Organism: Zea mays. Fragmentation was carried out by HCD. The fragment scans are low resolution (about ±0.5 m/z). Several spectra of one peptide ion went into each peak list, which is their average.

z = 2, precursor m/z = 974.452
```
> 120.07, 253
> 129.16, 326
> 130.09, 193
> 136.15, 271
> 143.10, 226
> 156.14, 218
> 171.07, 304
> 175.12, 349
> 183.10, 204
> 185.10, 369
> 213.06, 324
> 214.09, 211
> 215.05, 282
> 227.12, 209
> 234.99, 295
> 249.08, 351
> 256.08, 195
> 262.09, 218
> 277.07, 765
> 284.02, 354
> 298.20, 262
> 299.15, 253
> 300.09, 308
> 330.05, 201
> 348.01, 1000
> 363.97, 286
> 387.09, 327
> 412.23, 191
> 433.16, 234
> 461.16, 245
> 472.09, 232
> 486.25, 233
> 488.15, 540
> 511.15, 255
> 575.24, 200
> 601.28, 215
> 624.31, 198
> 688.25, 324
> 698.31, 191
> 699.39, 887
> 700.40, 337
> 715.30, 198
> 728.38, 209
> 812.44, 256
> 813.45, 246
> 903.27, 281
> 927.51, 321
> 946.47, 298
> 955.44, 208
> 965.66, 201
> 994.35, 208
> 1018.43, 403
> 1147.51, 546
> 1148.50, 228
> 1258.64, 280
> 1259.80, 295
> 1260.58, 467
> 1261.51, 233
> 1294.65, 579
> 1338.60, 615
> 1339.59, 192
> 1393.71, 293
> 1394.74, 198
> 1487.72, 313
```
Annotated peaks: y1 +H at 156.14; y2 +G at 213.06; y3 +S at 300.09; y4 +S at 387.09; y5 +T at 488.15; y6 +I at 601.28; y7 +N at 715.30; y9 +ST at 903.27; y10 +D at 1018.43; y11 +E at 1147.51; y12 +I at 1260.58; y14 +NL at 1487.72; b2 +M(ox)E at 277.07; b3 +A at 348.01; b4 +I at 461.16; b5 +N at 575.24; b6 +L at 688.25; y7-NH3 at 698.31; b3-H2O at 330.05; a1 at 120.07; a2 at 249.08; a4 at 433.16; p-H2O(2+) at 965.66; y11+i at 1148.50; y12+i at 1261.51
Peptide: M(ox)EAINLIEDSTNITSSGH
Match probability: 0.99
Order not fixed by the main ion series: M1-E2, S10-T11